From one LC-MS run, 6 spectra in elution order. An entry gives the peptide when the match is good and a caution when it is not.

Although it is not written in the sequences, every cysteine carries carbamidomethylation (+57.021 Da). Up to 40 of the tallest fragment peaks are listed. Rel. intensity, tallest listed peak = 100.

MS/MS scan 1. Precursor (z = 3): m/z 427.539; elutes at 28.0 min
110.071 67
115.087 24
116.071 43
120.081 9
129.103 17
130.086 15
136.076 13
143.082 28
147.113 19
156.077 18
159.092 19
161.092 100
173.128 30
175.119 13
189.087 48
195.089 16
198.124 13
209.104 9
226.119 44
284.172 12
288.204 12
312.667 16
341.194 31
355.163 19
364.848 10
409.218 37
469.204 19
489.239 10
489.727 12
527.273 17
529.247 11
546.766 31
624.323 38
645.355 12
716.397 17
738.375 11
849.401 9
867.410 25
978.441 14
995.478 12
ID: TSPQENPWGHK [very strong]
Assignments:
mz,ion
147.113,y1
284.172,y2
341.194,y3
527.273,y4
624.323,y5
312.667,y5²⁺
738.375,y6
867.410,y7
995.478,y8
546.766,y9²⁺
364.848,y9³⁺
189.087,b2
129.103,y1-H2O
130.086,y1-NH3
849.401,y7-H2O
978.441,y8-NH3
489.239,y8-H2O²⁺
489.727,y8-NH3²⁺
161.092,a2
195.089,internal GH
198.124,internal PQ-CO
226.119,internal PQ
355.163,internal PQE
469.204,internal PQEN
110.071,Imm-H
159.092,Imm-W

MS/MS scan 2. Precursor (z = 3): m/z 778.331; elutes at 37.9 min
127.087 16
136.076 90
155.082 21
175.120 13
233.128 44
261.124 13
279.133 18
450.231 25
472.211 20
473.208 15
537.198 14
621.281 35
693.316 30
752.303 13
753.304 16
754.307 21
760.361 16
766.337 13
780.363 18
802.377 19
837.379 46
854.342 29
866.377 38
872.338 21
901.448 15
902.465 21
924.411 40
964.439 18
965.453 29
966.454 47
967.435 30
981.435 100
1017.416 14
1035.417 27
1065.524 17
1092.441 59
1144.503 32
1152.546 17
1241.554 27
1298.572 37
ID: HGSGSGQSSSYGPYGSGSGWSSSR(me) [very weak]
Assignments:
mz,ion
450.231,y4
780.363,y7
837.379,y8
924.411,y9
981.435,y10
1144.503,y11
1241.554,y12
621.281,y12²⁺
1298.572,y13
872.338,b10
1035.417,b11
1092.441,b12
766.337,y15-NH3²⁺
854.342,b10-H2O
1017.416,b11-H2O
127.087,internal GP-CO
155.082,internal GP
233.128,internal PY-CO
261.124,internal PY
136.076,Imm-Y

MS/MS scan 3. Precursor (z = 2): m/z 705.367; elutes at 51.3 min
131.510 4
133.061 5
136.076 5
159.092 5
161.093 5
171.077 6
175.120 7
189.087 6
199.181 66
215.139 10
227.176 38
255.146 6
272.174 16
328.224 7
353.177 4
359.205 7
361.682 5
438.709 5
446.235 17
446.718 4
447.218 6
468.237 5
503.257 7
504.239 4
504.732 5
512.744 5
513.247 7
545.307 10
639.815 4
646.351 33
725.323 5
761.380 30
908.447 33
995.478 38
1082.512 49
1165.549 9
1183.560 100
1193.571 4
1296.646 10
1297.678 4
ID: ILTSSFDTVSSPR [very strong]
Assignments:
mz,ion
175.120,y1
272.174,y2
359.205,y3
446.235,y4
545.307,y5
646.351,y6
761.380,y7
908.447,y8
995.478,y9
1082.512,y10
1183.560,y11
1296.646,y12
227.176,b2
328.224,b3
255.146,y2-NH3
1165.549,y11-H2O
639.815,y12-H2O²⁺
199.181,a2
161.093,internal TS-CO
171.077,internal TS-H2O
189.087,internal TS
215.139,internal LT

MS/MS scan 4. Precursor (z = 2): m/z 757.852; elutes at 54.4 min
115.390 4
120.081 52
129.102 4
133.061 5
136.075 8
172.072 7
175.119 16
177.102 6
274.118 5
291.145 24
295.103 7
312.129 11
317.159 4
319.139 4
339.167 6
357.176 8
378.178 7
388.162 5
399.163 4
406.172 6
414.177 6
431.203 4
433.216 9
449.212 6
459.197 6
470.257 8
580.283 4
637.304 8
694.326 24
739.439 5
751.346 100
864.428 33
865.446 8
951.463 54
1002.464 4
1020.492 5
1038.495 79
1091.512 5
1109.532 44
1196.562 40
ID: GGGFSASSLGGGFGGGSR [very strong]
Assignments:
mz,ion
175.119,y1
433.216,y5
580.283,y6
637.304,y7
694.326,y8
751.346,y9
864.428,y10
951.463,y11
1038.495,y12
1109.532,y13
1196.562,y14
172.072,b3
319.139,b4
406.172,b5
1020.492,y12-H2O
1091.512,y13-H2O
388.162,b5-H2O
459.197,b6-H2O
291.145,a4
378.178,a5
120.081,Imm-F

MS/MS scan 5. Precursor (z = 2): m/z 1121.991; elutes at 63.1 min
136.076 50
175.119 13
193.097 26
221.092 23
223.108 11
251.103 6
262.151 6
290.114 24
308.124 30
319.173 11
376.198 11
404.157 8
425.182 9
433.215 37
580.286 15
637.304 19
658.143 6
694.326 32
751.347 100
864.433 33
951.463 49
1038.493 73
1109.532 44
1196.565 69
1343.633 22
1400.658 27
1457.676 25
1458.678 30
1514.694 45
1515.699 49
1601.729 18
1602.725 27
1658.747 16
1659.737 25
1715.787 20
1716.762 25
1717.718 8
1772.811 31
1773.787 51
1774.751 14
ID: GYSYGGGSGGGFSASSLGGGFGGGSR [very strong]
Assignments:
mz,ion
175.119,y1
262.151,y2
319.173,y3
376.198,y4
433.215,y5
580.286,y6
637.304,y7
694.326,y8
751.347,y9
864.433,y10
951.463,y11
1038.493,y12
1109.532,y13
1196.565,y14
1343.633,y15
1400.658,y16
1457.676,y17
1514.694,y18
1601.729,y19
1658.747,y20
1715.787,y21
221.092,b2
308.124,b3
290.114,b3-H2O
193.097,a2
223.108,internal YS-CO
251.103,internal YS
136.076,Imm-Y
1458.678,y17 13C
1515.699,y18 13C
1602.725,y19 13C
1659.737,y20 13C

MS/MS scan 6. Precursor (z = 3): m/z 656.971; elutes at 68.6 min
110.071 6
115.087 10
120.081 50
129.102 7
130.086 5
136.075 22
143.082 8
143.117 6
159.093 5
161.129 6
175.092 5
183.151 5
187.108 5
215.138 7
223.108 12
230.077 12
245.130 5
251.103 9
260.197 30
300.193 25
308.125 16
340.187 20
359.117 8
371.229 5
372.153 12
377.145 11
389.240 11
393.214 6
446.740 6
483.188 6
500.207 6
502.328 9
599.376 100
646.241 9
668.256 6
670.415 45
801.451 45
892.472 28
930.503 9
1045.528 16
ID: not identified

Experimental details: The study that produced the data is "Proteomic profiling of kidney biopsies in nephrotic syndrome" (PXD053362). The sample comes from Homo sapiens. The sample: material: laser-microdissected kidney biopsy tissue (FFPE); clinical group: idiopathic nephrotic syndrome. Digestion: trypsin. Mass spectrometer Orbitrap Exploris 480, fragmentation HCD.